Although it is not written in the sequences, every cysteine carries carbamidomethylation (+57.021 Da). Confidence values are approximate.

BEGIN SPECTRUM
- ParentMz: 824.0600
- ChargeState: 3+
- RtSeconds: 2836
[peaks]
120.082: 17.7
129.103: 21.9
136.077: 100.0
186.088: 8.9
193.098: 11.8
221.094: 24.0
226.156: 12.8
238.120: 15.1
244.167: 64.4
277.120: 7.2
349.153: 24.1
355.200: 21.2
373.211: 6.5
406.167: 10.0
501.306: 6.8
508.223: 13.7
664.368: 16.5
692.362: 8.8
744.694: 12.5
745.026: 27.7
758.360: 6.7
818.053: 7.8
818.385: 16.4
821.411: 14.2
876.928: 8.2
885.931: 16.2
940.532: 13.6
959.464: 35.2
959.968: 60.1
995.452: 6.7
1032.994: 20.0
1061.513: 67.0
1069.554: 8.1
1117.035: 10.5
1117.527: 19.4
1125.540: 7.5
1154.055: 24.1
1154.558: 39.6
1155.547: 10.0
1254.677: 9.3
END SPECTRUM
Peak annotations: y(2) +PK 244.167, y(3) +E 373.211, y(4) +K 501.306, y(5) +Y 664.368, y(8) +EYI 1069.554, y(10) +GK 1254.677, y(11)²⁺ +E 692.362, y(13)²⁺ +EE 821.411, y(14)²⁺ +E 885.931, y(15)²⁺ +F 959.464, y(16)²⁺ +F 1032.994, y(17)²⁺ +G 1061.513, y(18)²⁺ +Q 1125.540, y(19)²⁺ +G 1154.055, b(2) +YG 221.094, b(3) +Q 349.153, y(1)-H2O 129.103, y(2)-H2O 226.156, y(3)-H2O 355.200, y(14)-H2O²⁺ 876.928, y(18)-NH3²⁺ 1117.035, a(2) 193.098, prec-H2O³⁺ 818.053, prec-NH3³⁺ 818.385, GQ internal 186.088, FE internal 277.120, FEE internal 406.167, imm F 120.082, imm Y 136.077, y(15)²⁺ iso1 959.968, y(18)-NH3²⁺ iso1 1117.527, y(19)²⁺ iso1 1154.558
First choice: YGQGFFEEEEGKEYIYKEPK
Confidence in the match: very high, 99%
Modified residues: none | Elemental formula: C115H160N24O37 | Theoretical neutral mass: 2469.1376 Da | Share of listed intensity explained: 87% | Cleavages seen: 14 of 19 | Organism: Homo sapiens | Order not fixed by the main ion series: G11-K12, E13-I15, P19-K20

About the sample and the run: The sample is from Homo sapiens. Which fragmentation method? HCD.